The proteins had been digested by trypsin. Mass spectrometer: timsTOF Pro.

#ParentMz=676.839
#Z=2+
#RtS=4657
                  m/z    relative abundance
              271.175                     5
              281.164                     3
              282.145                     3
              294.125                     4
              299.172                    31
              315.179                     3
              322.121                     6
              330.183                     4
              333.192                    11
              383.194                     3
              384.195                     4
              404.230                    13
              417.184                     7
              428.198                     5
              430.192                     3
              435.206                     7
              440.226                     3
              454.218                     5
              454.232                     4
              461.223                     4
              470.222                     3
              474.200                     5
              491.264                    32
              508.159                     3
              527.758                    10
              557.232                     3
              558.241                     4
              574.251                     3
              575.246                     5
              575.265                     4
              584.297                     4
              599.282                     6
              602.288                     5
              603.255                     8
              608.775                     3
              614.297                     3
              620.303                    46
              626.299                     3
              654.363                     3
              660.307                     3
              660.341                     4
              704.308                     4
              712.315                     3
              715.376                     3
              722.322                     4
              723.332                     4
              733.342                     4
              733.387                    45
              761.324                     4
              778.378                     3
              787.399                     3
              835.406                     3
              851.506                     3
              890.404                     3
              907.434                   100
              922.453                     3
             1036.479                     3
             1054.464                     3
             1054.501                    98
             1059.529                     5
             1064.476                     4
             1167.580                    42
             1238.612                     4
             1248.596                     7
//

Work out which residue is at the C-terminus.
That is lysine (K).

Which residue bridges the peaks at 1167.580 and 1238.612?
Gap of 71.032 observed, consistent with residue mass 71.037 for alanine (A).

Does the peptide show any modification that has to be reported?
Yes, the peptide bears propionamide on C5.

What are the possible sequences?
NALFC[Propionamide]LESAWK
Estimated confidence: 0.99

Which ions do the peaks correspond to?
271.18: a3
281.16: b3-H2O
282.15: b3-NH3
294.13: int. FC[Propionamide]-CO
299.17: b3
315.18: y2-H2O
322.12: int. FC[Propionamide]
333.19: y2
404.23: y3
435.21: int. LFC[Propionamide]
454.22: y7^2
474.20: int. ESAW
491.26: y4
527.76: y8^2
584.30: y9^2
602.29: y5-H2O
603.26: b5-NH3
620.30: y5
715.38: y6-H2O
733.39: y6
890.40: y7-NH3
907.43: y7
1054.50: y8
1167.58: y9
1238.61: y10

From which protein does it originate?
Alpha-2-macroglobulin (A2M, P01023), residues 1123 to 1133.

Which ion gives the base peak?
m/z 907.434, ion y7, the last 7 residues (CLESAWK), charge 1+.

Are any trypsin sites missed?
No missed cleavages.

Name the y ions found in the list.
y2, y3, y4, y5, y6, y7, y8, y9 and y10.